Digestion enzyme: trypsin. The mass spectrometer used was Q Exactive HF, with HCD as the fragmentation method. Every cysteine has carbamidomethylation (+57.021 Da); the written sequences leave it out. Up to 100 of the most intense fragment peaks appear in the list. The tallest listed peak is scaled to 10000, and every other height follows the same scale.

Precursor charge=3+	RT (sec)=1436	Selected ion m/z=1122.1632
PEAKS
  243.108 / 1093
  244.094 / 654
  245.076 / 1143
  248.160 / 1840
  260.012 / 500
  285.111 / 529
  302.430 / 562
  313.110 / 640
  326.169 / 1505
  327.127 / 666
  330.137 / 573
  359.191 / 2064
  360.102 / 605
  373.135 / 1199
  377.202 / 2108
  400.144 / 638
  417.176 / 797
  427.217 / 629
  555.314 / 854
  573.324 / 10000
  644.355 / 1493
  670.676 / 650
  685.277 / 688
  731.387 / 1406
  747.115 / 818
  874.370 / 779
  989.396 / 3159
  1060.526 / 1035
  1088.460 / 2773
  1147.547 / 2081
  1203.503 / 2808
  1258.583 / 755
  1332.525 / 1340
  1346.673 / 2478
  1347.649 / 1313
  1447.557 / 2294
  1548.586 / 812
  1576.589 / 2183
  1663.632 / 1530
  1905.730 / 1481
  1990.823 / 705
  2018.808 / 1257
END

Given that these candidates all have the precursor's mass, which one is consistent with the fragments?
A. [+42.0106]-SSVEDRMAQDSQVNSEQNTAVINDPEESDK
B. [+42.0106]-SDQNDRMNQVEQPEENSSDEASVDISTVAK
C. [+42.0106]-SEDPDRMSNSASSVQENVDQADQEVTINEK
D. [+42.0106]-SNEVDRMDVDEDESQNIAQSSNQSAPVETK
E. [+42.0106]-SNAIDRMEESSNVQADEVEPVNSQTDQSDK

Pick D, [+42.0106]-SNEVDRMDVDEDESQNIAQSSNQSAPVETK. How many b and y ions does each candidate match? 0 for A, 2 for B, 0 for C, 20 for D and 2 for E.

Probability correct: 99%
Marked peaks: 248.160 is y2; 377.202 is y3; 573.324 is y5; 644.355 is y6; 731.387 is y7; 1060.526 is y10; 1147.547 is y11; 1346.673 is y13; 244.094 is b2; 373.135 is b3; 874.370 is b7; 989.396 is b8; 1088.460 is b9; 1203.503 is b10; 1332.525 is b11; 1447.557 is b12; 1576.589 is b13; 1663.632 is b14; 1905.730 is b16; 2018.808 is b17; 359.191 is y3-18; 555.314 is y5-18; 1258.583 is y12-17; 1990.823 is a17; 243.108 is int QN; 245.076 is int DE; 326.169 is int PVE; 330.137 is int SQN; 360.102 is int DED; 427.217 is int PVET